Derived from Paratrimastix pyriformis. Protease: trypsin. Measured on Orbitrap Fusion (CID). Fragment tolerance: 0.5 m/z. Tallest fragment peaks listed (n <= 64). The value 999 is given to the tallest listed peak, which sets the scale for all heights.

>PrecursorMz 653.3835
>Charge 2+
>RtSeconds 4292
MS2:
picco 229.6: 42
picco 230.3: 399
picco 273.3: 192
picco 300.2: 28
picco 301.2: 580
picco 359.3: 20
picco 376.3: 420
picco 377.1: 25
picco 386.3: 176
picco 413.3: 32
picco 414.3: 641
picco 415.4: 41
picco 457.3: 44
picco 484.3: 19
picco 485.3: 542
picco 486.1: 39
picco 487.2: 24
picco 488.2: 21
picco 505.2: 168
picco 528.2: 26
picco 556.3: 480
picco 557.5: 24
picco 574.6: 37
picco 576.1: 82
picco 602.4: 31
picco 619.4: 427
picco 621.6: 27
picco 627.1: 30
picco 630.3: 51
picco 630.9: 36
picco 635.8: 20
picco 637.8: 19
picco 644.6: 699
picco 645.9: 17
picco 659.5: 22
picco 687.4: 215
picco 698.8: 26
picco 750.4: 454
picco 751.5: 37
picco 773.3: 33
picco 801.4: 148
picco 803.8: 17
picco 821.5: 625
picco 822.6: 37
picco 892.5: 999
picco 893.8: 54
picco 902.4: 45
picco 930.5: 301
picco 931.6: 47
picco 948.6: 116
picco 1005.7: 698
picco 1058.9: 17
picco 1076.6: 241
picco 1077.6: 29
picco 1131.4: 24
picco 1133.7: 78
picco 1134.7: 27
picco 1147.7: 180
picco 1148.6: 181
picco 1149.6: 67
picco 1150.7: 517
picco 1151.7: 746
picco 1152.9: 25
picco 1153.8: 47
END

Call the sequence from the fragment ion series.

The precursor, m/z 653.3835 with charge state 2+, has neutral mass 1304.752 Da.

Here is the y series, read from the C-terminus and starting from water plus a proton (19.018):
y1 376.3: +357.3 = K(+229.16)
y2 505.2: +128.9 = E
y3 619.4: +114.2 = N
y4 750.4: +131.0 = M
y5 821.5: +71.1 = A
y6 892.5: +71.0 = A
y7 1005.7: +113.2 = L/I
Subtract the last y ion from the whole peptide (MH+): 300.1 = A with the terminal +229.16

Take a proton (1.007) as the start and read the b series from the N-terminus:
b1 301.2: +300.2 = A with the terminal +229.16
b2 414.3: +113.1 = L/I
b3 485.3: +71.0 = A
b4 556.3: +71.0 = A
b5 687.4: +131.1 = M
b6 801.4: +114.0 = N
b7 930.5: +129.1 = E
Difference between MH+ less water and the last b ion: 357.2 = K(+229.16)

Peptide: [TMT6plex]-AIAAMNEK[TMT6plex] | calculated mass: 1304.753 Da. Telling L from I takes more than these masses.

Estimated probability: 0.99
Peaks accounted for: 892.5 = y6, 644.6 = parent-H2O 2+, 1005.7 = y7, 414.3 = b2, 821.5 = y5, 301.2 = b1, 485.3 = b3, 556.3 = b4, 750.4 = y4, 619.4 = y3, 376.3 = y1, 930.5 = b7, 687.4 = b5, 273.3 = a1, 386.3 = a2, 505.2 = y2, 801.4 = b6, 931.6 = b7 13C, 457.3 = a3, 415.4 = b2 13C, 486.1 = b3 13C, 822.6 = y5 13C, 751.5 = y4 13C, 602.4 = y3-NH3, 377.1 = y1 13C, 557.5 = b4 13C, 659.5 = a5, 359.3 = y1-NH3